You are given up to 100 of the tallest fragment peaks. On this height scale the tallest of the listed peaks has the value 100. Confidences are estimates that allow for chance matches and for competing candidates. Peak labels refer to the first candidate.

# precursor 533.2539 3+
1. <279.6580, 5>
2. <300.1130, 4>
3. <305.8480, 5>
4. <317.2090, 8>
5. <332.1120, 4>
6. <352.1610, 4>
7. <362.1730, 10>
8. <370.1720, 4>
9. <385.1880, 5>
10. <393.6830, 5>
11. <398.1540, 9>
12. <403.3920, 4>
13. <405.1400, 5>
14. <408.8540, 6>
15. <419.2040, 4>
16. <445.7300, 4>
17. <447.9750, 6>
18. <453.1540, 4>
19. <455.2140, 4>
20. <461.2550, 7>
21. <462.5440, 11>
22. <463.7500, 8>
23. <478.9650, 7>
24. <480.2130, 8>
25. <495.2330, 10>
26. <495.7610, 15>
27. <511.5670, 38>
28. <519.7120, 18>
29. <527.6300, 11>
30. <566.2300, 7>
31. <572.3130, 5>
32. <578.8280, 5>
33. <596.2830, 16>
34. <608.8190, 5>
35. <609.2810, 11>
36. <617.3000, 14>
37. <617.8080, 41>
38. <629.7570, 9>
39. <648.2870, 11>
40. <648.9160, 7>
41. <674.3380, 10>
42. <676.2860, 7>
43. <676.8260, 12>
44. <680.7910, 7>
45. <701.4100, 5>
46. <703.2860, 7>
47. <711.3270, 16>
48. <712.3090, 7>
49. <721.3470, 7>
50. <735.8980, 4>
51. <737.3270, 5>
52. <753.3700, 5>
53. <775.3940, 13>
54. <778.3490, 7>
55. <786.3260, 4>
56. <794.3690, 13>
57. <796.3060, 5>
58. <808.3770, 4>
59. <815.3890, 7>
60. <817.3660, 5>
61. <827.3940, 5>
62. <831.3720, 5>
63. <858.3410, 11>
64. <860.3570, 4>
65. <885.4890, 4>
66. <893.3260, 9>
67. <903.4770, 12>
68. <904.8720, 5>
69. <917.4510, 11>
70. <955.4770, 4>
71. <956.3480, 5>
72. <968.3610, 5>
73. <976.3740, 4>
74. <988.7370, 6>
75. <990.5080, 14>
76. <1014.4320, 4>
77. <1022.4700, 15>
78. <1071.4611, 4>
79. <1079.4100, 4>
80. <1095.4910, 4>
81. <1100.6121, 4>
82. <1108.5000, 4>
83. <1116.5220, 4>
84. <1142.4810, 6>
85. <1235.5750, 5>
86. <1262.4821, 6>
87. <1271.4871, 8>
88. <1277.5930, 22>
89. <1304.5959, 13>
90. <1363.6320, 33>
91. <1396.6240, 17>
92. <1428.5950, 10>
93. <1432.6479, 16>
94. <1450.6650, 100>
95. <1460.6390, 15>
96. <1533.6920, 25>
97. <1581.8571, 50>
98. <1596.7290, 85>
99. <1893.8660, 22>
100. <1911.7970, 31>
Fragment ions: [(317.2090, "y3"), (674.3380, "y6"), (775.3940, "y7"), (903.4770, "y8"), (990.5080, "y9"), (495.7610, "y9^2"), (617.3000, "y11^2"), (519.7120, "b9^2"), (1432.6479, "y13-17"), (1596.7290, "parent")]
Best hit: FSEENSKTDQNLGK picked at isotope +1, 0.85
Chemical formula: C66H105N19O27
Intensity explained: 18%
Bond coverage: 7 of 13
Precursor neutral mass: 1596.740 Da (M+1 peak)
Order not shown by the fragments: F1-E3, E4-N5, Q10-N11, L12-K14

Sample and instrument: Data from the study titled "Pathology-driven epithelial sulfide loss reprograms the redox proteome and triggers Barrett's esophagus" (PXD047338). The biological material was derived from Homo sapiens. Sample conditions: material: esophageal biopsy. Digestion was done with trypsin. The mass spectrometer used for acquisition was timsTOF Pro 2.